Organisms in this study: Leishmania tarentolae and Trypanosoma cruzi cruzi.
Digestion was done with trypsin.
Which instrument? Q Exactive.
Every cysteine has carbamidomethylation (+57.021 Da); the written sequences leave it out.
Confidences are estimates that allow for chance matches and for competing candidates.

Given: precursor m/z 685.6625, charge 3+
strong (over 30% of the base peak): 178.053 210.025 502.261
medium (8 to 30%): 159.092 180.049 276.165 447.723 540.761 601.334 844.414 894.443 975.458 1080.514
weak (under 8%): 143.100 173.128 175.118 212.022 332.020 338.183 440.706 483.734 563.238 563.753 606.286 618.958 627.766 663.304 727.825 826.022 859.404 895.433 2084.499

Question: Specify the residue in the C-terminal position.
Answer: Arginine, symbol R.

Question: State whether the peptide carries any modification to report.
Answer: No modifications to list.

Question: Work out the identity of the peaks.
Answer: 159.092 imm W; 173.128 a2; 175.118 y1; 276.165 y2; 338.183 b3; 447.723 b8 2+; 502.261 y4; 540.761 b9 2+; 601.334 y5; 606.286 b10 2+; 618.958 y15 3+; 663.304 b11 2+; 727.825 b12 2+; 844.414 y7; 859.404 y14 2+; 894.443 b8; 975.458 y8; 1080.514 b9

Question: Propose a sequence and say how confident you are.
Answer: SLHDRSPTWMNEVPETR
Match confidence: very strong, 99%